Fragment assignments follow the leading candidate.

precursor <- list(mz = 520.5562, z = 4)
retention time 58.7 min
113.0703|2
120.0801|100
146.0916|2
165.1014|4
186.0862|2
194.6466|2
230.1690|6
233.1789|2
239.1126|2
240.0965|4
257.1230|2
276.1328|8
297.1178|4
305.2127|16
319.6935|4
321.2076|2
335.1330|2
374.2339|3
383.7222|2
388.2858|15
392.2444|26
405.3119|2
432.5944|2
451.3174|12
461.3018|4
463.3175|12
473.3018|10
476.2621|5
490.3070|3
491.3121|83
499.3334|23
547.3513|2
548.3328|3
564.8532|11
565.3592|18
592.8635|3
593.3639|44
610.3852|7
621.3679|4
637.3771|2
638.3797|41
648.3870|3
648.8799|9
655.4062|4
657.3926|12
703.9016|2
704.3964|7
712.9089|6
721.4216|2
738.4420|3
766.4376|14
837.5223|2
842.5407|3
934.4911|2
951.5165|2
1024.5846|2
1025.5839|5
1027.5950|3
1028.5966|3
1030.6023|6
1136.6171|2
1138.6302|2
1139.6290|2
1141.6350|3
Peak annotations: y1 = 451.3174 | y2 = 565.3592 | y3++ = 499.3334 | y4++ = 564.8532 | y5++ = 593.3639 | y6++ = 657.3926 | y7++ = 721.4216 | b1 = 392.2444 | b2 = 491.3121 | b3 = 638.3797 | b4 = 766.4376 | b6 = 951.5165 | y2-H2O = 547.3513 | y2-NH3 = 548.3328 | y6-NH3++ = 648.8799 | y7-NH3++ = 712.9089 | b2-H2O = 473.3018 | b6-NH3 = 934.4911 | a2 = 463.3175 | a3 = 610.3852 | a4 = 738.4420 | int(QG) = 186.0862 | int(QQ) = 257.1230 | int(FQ) = 276.1328 | int(GMK[TMTpro]) = 621.3679 | immonium F = 120.0801 | cleaved tag = 305.2127
Proposed peptide: [TMTpro]-SVFQQGMK[TMTpro]NK[TMTpro]
Confidence: 0.90
Competing matches: none found
Modified residues: a TMTpro tag on the N-terminus, a TMTpro tag on K8 and a TMTpro tag on K10
Formula: C74[13C]21H158N18[15N]6O24S
Calculated monoisotopic mass: 2078.2128 Da
Precursor error: -8.2 ppm
Explained intensity: 79%
Bond coverage: 9 of 9
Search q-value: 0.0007
Measured neutral mass: 2078.196 Da

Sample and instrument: The sample under study is from Homo sapiens. Experimental condition: strain: SK-MEL-28; material: melanoma cells. The peptides come from proteins digested with trypsin. MS2 spectra: HCD, acquired on Orbitrap Exploris 480.